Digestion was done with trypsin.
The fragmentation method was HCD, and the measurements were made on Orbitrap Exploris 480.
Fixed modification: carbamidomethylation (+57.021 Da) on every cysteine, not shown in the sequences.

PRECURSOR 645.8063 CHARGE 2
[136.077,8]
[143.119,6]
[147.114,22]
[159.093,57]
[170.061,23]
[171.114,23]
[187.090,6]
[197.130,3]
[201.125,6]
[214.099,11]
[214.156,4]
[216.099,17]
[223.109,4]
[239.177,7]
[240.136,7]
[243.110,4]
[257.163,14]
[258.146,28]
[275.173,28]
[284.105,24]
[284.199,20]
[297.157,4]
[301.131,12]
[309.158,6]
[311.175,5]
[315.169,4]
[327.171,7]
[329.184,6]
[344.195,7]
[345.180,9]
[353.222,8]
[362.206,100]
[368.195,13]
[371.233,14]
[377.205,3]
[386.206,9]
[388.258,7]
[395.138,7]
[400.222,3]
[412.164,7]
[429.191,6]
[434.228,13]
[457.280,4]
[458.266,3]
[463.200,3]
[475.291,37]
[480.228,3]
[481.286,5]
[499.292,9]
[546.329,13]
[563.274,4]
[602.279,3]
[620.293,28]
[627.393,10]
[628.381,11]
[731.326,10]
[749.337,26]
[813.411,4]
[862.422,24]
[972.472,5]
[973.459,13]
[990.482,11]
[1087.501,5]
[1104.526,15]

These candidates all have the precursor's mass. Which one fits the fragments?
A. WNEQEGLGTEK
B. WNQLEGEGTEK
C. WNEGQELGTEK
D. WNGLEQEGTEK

The answer is B. The counts of b and y ions that match are 6 for A, 11 for B, 6 for C and 7 for D.

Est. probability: 99%
Explained peaks:
147.114: y1+
159.093: immonium W
258.146: y2-H2O+
284.105: b2-NH3+
301.131: b2+
377.205: y3+
412.164: b3-NH3+
429.191: b3+
434.228: y4+
563.274: y5+
602.279: y6-H2O+
620.293: y6+
731.326: y7-H2O+
749.337: y7+
862.422: y8+
972.472: y9-H2O+
973.459: y9-NH3+
990.482: y9+
1087.501: y10-NH3+
1104.526: y10+